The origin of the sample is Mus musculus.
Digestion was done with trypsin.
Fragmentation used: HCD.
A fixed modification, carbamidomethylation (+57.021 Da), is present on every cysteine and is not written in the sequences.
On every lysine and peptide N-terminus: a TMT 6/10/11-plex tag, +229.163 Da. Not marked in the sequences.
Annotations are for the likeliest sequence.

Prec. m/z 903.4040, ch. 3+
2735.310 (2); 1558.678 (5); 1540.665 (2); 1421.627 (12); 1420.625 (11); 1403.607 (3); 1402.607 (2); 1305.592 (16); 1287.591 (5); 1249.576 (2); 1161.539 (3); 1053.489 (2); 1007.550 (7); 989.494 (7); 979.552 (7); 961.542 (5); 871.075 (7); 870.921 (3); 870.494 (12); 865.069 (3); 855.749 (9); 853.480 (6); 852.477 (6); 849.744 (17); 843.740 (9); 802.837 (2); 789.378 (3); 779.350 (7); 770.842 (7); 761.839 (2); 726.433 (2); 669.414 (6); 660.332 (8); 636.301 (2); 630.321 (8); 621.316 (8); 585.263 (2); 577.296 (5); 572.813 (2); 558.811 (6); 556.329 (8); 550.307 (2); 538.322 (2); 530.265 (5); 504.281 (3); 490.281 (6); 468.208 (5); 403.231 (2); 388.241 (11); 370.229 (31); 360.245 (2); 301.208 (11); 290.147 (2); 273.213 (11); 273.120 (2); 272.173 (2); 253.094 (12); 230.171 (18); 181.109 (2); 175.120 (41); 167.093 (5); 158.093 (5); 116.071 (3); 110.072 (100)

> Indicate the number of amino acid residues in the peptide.
Its length is 24 residues.

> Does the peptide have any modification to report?
Yes (phosphorylation on S13 and oxidation on M19).

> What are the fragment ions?
175.120 y1
290.147 y2
403.231 y3
577.296 y5
1053.489 y9
301.208 b1
388.241 b2
556.329 b4
669.414 b5
726.433 b6
870.494 b8
1007.550 b9
504.281 b9++
572.813 b10++
630.321 b11++
1540.665 b14
770.842 b14++
158.093 y1-NH3
273.120 y2-NH3
660.332 y6-CH4SO
789.378 y7-CH4SO
989.494 y9-CH4SO
1161.539 y11-CH4SO
370.229 b2-H2O
538.322 b4-H2O
852.477 b8-H2O
621.316 b11-H2O++
761.839 b14-H2O++
273.213 a1
360.245 a2
979.552 a9
253.094 int HD
110.072 imm(H)
230.171 tag ion
853.480 b8-H2O 13C

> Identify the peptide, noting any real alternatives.
ASPALGSGHHDGS[Phospho]GDSLEM[Oxidation]SSLDR [98%]